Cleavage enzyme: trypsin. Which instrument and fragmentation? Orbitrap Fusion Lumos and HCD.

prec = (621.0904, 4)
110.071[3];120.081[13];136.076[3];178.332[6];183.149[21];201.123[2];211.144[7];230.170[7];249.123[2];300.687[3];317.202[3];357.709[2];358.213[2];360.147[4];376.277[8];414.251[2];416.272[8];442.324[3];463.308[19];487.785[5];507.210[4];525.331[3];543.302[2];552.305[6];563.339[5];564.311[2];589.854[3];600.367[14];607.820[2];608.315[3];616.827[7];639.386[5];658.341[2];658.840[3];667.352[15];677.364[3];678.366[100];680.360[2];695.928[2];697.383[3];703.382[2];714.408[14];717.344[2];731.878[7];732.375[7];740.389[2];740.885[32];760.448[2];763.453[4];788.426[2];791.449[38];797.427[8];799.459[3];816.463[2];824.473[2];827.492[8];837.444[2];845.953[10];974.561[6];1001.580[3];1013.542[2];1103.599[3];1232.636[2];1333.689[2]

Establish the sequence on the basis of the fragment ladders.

A neutral mass of 2480.332 Da follows from the precursor at m/z 621.0904 with charge 4+.

y-ion series, C-terminus onward, starting at 19.018 (water plus a proton):
y1 376.277: +357.259 = K(+229.16)
y2 463.308: +87.031 = S
y3 600.367: +137.059 = H
y4 714.408: +114.041 = N
y5 827.492: +113.084 = L/I
y6 974.561: +147.069 = F
y7 1103.599: +129.038 = E
y8 1232.636: +129.037 = E
y9 1333.689: +101.053 = T
Last y ion to whole peptide (MH+): 1147.65 = a stretch of undetermined residues

Series: b; read from: N-terminus; start: a proton (1.007):
b1 317.202: +316.195 = S with the terminal +229.16
b2 416.272: +99.070 = V
b3 563.339: +147.067 = F
b4 678.366: +115.027 = D
b5 791.449: +113.083 = L/I
b7 1001.580: +210.131 = a gap that could be L/I + P

Joining the ladders at b 1001.580 and y 1333.689: 147.08 = F

These singly charged ions give only part of the sequence: [TMT6plex]-SVFDL[gap 210.131]FTEEFLNHSK[TMT6plex]. Mass does not tell L from I, so L stands for either.

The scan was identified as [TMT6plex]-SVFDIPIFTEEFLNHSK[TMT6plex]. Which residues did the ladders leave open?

PI weighs 210.137, for the gap of 210.131.
Peptide mass: 2480.336 Da (calculated).

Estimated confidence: almost certain, 99%
Peak labels: b4 (678.37), b5 (791.45), y10^2+ (740.89), internal IP-28 (183.15), y2 (463.31), y9^2+ (667.35), y4 (714.41), y3 (600.37), Imm-F (120.08), y12^2+ (845.95), y1 (376.28), y5 (827.49), b2 (416.27), y11^2+ (797.43), internal IP (211.14), y8^2+ (616.83), whole tag (230.17), y10-17^2+ (732.38), y10-18^2+ (731.88), y6 (974.56), y7^2+ (552.31), y6^2+ (487.79), b3 (563.34), internal FTEE (507.21), a5 (763.45), b7 (1001.58), y9-17^2+ (658.84), y3^2+ (300.69), Imm-H (110.07), y7 (1103.60), y8-17^2+ (608.32), y4-17 (697.38), b1 (317.20), y12-17^2+ (837.44), internal PIF (358.21), y11-18^2+ (788.43), y5^2+ (414.25), y4^2+ (357.71), internal FT (249.12), y7-18^2+ (543.30), y12^3+ (564.31), y9 (1333.69), internal PIFTEE (717.34), y9-18^2+ (658.34), y8-18^2+ (607.82), y8 (1232.64)